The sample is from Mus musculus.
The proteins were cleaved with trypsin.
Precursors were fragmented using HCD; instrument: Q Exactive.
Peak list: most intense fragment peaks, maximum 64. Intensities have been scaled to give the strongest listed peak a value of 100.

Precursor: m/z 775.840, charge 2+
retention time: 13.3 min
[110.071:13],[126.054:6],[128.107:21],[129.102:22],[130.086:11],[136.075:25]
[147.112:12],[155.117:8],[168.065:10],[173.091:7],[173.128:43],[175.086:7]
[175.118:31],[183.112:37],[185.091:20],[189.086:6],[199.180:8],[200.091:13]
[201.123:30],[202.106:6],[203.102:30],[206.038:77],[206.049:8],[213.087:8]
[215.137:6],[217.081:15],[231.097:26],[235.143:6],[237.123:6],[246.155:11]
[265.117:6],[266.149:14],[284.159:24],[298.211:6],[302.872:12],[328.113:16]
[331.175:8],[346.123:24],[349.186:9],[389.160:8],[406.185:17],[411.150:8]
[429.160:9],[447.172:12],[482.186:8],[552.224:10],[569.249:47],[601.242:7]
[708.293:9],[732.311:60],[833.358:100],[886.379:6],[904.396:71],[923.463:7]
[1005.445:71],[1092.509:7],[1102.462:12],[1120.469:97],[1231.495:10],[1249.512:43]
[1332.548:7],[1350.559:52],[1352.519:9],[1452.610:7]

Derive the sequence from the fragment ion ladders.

With m/z 775.840 and charge 2+, the precursor has a neutral mass of 1549.665 Da.

With water plus a proton (19.018) as the starting point, the y ladder from the C-terminus reads:
y1 175.118: +156.100 = R
y2 246.155: +71.037 = A
y3 406.185: +160.030 = C(+57.02)
y4 569.249: +163.064 = Y
y5 732.311: +163.062 = Y
y6 833.358: +101.047 = T
y7 904.396: +71.038 = A
y8 1005.445: +101.049 = T
y9 1120.469: +115.024 = D
y10 1249.512: +129.043 = E
y11 1350.559: +101.047 = T
MH+ - last y ion: 200.11 = possibly L/I + S, or T + V (order not shown)

That gives [gap 200.11]TEDTATYYC[Carbamidomethyl]AR; these steps do not settle the rest.

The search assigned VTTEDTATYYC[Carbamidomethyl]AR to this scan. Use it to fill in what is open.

200.11 Da is VT, whose residues add up to 200.116.
Peptide mass: 1549.672 Da (calculated).

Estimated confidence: 99%
Explained peaks: {"y6": 833.358, "y9": 1120.469, "y7": 904.396, "y8": 1005.445, "y5": 732.311, "y11": 1350.559, "y4": 569.249, "y10": 1249.512, "a2": 173.128, "b2-18": 183.112, "y1": 175.118, "TT internal": 203.102, "b2": 201.123, "TE internal": 231.097, "imm. Y": 136.075, "b3-18": 284.159, "TED internal": 346.123, "TT-18 internal": 185.091, "y3": 406.185, "TED-18 internal": 328.113, "DT internal": 217.081, "TTED internal": 447.172, "y9-18": 1102.462, "y2": 246.155, "y4-17": 552.224, "y10-18": 1231.495, "TE-18 internal": 213.087, "y3-17": 389.160, "y11-18": 1332.548, "TA internal": 173.091, "TY-28 internal": 237.123, "DT-28 internal": 189.086, "TY internal": 265.117, "y7-18": 886.379}